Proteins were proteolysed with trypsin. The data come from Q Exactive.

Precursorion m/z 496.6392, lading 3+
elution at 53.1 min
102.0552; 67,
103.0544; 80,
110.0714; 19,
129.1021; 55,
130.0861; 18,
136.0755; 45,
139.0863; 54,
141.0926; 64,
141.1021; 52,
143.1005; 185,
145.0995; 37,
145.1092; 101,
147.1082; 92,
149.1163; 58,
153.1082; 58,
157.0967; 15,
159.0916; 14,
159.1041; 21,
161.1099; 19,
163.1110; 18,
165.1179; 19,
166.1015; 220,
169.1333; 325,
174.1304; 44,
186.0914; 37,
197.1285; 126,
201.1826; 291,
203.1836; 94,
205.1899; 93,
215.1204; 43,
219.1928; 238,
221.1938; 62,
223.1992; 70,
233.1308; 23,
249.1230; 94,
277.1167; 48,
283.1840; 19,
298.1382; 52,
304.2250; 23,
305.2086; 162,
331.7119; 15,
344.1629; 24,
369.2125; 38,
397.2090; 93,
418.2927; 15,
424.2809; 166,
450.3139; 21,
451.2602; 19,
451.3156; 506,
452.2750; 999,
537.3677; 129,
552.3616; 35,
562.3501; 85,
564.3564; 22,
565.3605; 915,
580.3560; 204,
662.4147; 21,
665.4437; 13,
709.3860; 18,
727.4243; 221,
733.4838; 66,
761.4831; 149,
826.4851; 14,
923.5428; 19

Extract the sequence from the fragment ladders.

The neutral mass is 1486.896 Da for the 3+ precursor at m/z 496.6392.

Start at 19.018 (water plus a proton) and follow the y series from the C-terminus:
y1 451.3156: +432.2978 = K(+304.21)
y2 580.3560: +129.0404 = E
y3 727.4243: +147.0683 = F
y4 826.4851: +99.0608 = V
y5 923.5428: +97.0577 = P
Mass difference, last y ion to MH+: 564.36 = tentatively F + L/I, after taking off the terminal +304.21, order unknown

Here is the b series, read from the N-terminus and starting from a proton (1.007):
b1 452.2750: +451.2677 = F with the terminal +304.21
b2 565.3605: +113.0855 = L/I
b3 662.4147: +97.0542 = P
b4 761.4831: +99.0684 = V
MH+ minus water minus the last b ion: 708.41 = an open gap

The peptide matched here is [iTRAQ8plex]-FLPVFEK[iTRAQ8plex]; its mass is calculated as 1486.901 Da. Note that the steps do not separate L from I.

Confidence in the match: 99%
Peak identities: 452.2750 b1; 565.3605 b2; 451.3156 y1; 169.1333 internal PV-28; 727.4243 y3; 580.3560 y2; 424.2809 a1; 305.2086 whole tag; 761.4831 b4; 537.3677 a2; 197.1285 internal PV; 249.1230 internal FE-28; 562.3501 y2-18; 102.0552 imm(E); 733.4838 a4; 277.1167 internal FE; 662.4147 b3; 923.5428 y5; 826.4851 y4